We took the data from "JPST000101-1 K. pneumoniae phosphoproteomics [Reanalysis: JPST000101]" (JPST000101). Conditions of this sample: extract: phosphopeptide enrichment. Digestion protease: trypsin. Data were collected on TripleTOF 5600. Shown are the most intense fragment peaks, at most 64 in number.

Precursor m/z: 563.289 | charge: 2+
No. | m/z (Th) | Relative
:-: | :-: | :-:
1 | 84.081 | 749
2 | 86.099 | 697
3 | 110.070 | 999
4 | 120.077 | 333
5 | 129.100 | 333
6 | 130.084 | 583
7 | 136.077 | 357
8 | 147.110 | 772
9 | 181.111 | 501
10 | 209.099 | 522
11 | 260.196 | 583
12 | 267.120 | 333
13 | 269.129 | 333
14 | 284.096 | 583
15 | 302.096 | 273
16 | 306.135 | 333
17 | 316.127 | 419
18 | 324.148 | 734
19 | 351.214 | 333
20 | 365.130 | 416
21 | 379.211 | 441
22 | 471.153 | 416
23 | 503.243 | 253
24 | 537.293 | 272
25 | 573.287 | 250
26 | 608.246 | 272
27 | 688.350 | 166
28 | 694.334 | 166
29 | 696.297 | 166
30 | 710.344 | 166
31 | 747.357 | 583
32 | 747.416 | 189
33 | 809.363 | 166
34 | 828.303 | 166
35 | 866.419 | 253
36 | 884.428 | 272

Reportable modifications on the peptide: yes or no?
Nope.

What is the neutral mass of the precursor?
1124.563 Da; that is (m/z − 1.00728) times 2.

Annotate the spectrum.
147.11 [y1 +K], 260.20 [y2 +L], 747.36 [y6], 884.43 [y7 +H], 379.21 [b4], 694.33 [b6 +WE], 866.42 [y7-H2O], 351.21 [a4], 302.10 [EGD internal], 84.08 [immonium K-NH3], 86.10 [immonium L/I], 110.07 [immonium H]

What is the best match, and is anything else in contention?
{"GLAHWEGDLK": "99%"}

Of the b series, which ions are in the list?
b4 and b6.

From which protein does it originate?
Osmotically inducible protein C (osmC, A0ABD7NVA1), residues 7 to 16; the same sequence is also encoded elsewhere (other genes: 1).

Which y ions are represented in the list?
y1, y2, y6 and y7.